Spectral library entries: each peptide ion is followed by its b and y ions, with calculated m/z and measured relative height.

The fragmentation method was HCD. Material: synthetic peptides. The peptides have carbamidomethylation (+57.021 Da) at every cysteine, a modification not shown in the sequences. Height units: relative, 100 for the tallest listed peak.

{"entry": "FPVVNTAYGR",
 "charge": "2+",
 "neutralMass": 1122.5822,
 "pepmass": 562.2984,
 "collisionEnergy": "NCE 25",
 "peaks": [[175.119,1,"y1"],[232.140,3,"y2"],[245.128,26,"b2"],[341.169,1,"y6++"],[344.197,19,"b3"],[390.704,1,"y7++"],[395.204,4,"y3"],[440.238,2,"y8++"],[443.265,9,"b4"],[466.241,7,"y4"],[488.764,100,"y9++"],[557.308,2,"b5"],[567.289,9,"y5"],[658.356,1,"b6"],[681.331,27,"y6"],[729.393,1,"b7"],[780.400,30,"y7"],[879.468,22,"y8"],[892.456,1,"b8"],[949.478,1,"b9"],[976.521,4,"y9"]]}

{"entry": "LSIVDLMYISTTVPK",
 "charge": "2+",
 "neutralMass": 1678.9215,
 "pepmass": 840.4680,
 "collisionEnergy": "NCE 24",
 "peaks": [[147.113,10,"y1"],[201.123,26,"b2"],[244.166,100,"y2"],[314.207,10,"b3"],[343.234,20,"y3"],[413.276,17,"b4"],[444.282,4,"y4"],[528.303,18,"b5"],[545.329,21,"y5"],[632.361,35,"y6"],[641.387,16,"b6"],[740.410,7,"y13++"],[745.445,26,"y7"],[772.427,24,"b7"],[908.509,50,"y8"],[935.491,16,"b8"],[1039.549,47,"y9"],[1048.575,16,"b9"],[1152.633,15,"y10"],[1267.660,22,"y11"],[1366.729,9,"y12"]]}

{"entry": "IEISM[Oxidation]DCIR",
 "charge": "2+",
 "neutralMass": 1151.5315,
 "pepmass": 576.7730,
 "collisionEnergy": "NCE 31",
 "peaks": [[175.119,18,"y1"],[243.134,100,"b2"],[288.203,5,"y2"],[355.652,2,"y5++"],[356.218,4,"b3"],[399.168,12,"y6++"],[443.250,1,"b4"],[448.234,13,"y3"],[455.710,9,"y7++"],[563.261,16,"y4"],[710.296,17,"y5"],[797.328,81,"y6"],[910.412,72,"y7"],[1039.455,22,"y8"]]}

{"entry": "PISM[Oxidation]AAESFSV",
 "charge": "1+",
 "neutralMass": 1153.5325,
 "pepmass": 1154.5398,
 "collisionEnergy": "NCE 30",
 "peaks": [[205.118,5,"y2"],[211.144,22,"b2"],[298.176,46,"b3"],[445.212,84,"b4"],[516.249,100,"b5"],[568.261,6,"y5"],[587.286,92,"b6"],[639.298,5,"y6"],[716.328,82,"b7"],[803.360,54,"b8"],[950.429,8,"b9"],[1037.461,12,"b10"]]}

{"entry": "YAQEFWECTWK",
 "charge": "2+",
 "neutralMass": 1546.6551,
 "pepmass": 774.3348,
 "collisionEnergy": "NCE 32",
 "peaks": [[147.113,19,"y1"],[235.108,42,"b2"],[333.192,32,"y2"],[363.166,35,"b3"],[434.240,29,"y3"],[455.200,4,"y6++"],[492.209,15,"b4"],[528.734,3,"y7++"],[594.270,72,"y4"],[639.277,9,"b5"],[723.313,71,"y5"],[825.357,3,"b6"],[909.392,100,"y6"],[1056.461,91,"y7"],[1185.503,56,"y8"],[1313.562,17,"y9"],[1384.599,11,"y10"]]}

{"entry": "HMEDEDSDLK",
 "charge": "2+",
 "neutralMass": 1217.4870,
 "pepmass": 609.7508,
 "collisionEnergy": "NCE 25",
 "peaks": [[147.113,42,"y1"],[260.197,93,"y2"],[269.107,60,"b2"],[375.224,9,"y3"],[462.256,28,"y4"],[513.176,24,"b4"],[706.325,9,"y6"],[757.246,24,"b6"],[821.352,18,"y7"],[950.395,64,"y8"],[959.305,100,"b8"],[1072.389,26,"b9"],[1081.435,68,"y9"]]}

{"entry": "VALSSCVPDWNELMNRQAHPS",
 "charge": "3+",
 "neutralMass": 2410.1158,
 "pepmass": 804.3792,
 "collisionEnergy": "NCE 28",
 "peaks": [[171.113,41,"b2"],[203.103,28,"y2"],[284.197,12,"b3"],[340.162,8,"y3"],[371.229,7,"b4"],[411.199,3,"y4"],[539.257,2,"y5"],[618.292,3,"b6"],[648.809,2,"y11++"],[695.358,2,"y6"],[717.360,3,"b7"],[741.849,17,"y12++"],[799.362,4,"y13++"],[809.401,3,"y7"],[847.889,100,"y14++"],[897.423,20,"y15++"],[940.442,4,"y8"],[977.438,14,"y16++"],[1020.954,24,"y17++"],[1053.526,4,"y9"],[1064.470,43,"y18++"],[1121.012,11,"y19++"],[1156.531,4,"y20++"],[1182.568,3,"y10"],[1296.611,5,"y11"],[1482.691,2,"y12"],[1694.770,10,"y14"]]}

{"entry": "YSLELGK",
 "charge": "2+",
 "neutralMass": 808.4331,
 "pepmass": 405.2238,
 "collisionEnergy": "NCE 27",
 "peaks": [[147.113,6,"y1"],[204.134,22,"y2"],[251.103,18,"b2"],[280.176,2,"y5++"],[317.218,31,"y3"],[323.692,1,"y6++"],[364.187,1,"b3"],[446.261,19,"y4"],[493.229,1,"b4"],[559.345,62,"y5"],[646.377,100,"y6"]]}

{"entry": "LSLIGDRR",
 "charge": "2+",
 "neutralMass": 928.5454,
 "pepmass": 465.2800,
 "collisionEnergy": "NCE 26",
 "peaks": [[175.119,26,"y1"],[201.123,15,"b2"],[252.138,2,"y4++"],[308.680,8,"y5++"],[314.207,19,"b3"],[331.220,100,"y2"],[365.222,22,"y6++"],[408.738,28,"y7++"],[427.292,9,"b4"],[446.247,3,"y3"],[503.268,17,"y4"],[599.340,48,"b6"],[616.353,11,"y5"],[729.437,5,"y6"],[755.441,10,"b7"],[816.469,4,"y7"]]}

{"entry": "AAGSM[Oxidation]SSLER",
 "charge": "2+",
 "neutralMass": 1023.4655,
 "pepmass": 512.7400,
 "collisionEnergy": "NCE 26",
 "peaks": [[143.081,35,"b2"],[175.119,8,"y1"],[200.103,4,"b3"],[287.135,5,"b4"],[304.162,5,"y2"],[369.676,23,"y6++"],[413.192,19,"y7++"],[417.246,17,"y3"],[441.703,61,"y8++"],[477.221,53,"y9++"],[591.310,91,"y5"],[738.345,47,"y6"],[825.377,19,"y7"],[882.399,100,"y8"]]}

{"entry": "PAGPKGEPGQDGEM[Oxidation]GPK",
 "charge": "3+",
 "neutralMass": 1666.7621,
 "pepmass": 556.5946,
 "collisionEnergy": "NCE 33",
 "peaks": [[147.113,16,"y1"],[169.097,29,"b2"],[226.119,16,"b3"],[244.166,8,"y2"],[301.187,100,"y3"],[319.169,11,"b7++"],[323.171,4,"b4"],[367.695,10,"b8++"],[396.206,12,"b9++"],[439.190,7,"y8++"],[448.222,12,"y4"],[460.235,16,"b10++"],[508.288,4,"b6"],[516.227,25,"y10++"],[517.749,8,"b11++"],[546.259,8,"b12++"],[577.265,8,"y5"],[634.286,40,"y6"],[637.330,60,"b7"],[721.833,9,"y14++"],[749.313,64,"y7"],[750.343,36,"y15++"],[785.862,38,"y16++"],[791.405,22,"b9"],[877.372,13,"y8"],[919.463,4,"b10"],[934.393,15,"y9"],[1031.446,16,"y10"],[1217.510,2,"y12"]]}